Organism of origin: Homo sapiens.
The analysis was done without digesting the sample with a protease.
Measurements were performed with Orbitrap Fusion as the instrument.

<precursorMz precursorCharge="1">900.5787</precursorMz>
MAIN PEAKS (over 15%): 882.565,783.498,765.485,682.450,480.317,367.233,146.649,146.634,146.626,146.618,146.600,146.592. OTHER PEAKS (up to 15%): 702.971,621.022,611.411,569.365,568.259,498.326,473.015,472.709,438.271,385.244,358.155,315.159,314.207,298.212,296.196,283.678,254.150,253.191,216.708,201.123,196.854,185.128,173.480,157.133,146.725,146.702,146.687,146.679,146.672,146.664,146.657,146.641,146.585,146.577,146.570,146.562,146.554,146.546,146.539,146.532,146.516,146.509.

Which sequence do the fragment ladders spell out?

A precursor at m/z 900.5787 with charge 1+ means a neutral mass of 899.571 Da.

The b ladder begins at 1.007 (a proton) and is read from the N-terminus:
b2 185.128: +184.121 = tentatively A + L/I, order unknown
b3 298.212: +113.084 = L/I
b4 385.244: +87.032 = S
b5 498.326: +113.082 = L/I
b6 611.411: +113.085 = L/I
b7 682.450: +71.039 = A
b8 783.498: +101.048 = T
MH+ - H2O - last b ion: 99.07 = V

Sequence with mass gaps: <184.121>LSLLATV. L stands for leucine or isoleucine, which have the same mass.

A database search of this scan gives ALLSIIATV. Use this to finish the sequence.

Gap 184.121 -> AL (184.121)
Calculated mass 899.569 Da; observed 899.571 Da.

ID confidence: high
Alternative assignments: IALSLALVT [very low]
Explained peaks for the leading candidate:
- 157.133: a2+
- 185.128: b2+
- 201.123: y2-H2O+
- 296.196: int. LLS-H2O
- 298.212: b3+
- 314.207: int. LLS
- 367.233: b4-H2O+
- 385.244: b4+
- 480.317: b5-H2O+
- 498.326: b5+
- 611.411: b6+
- 682.450: b7+
- 765.485: b8-H2O+
- 783.498: b8+
- 882.565: parent-H2O+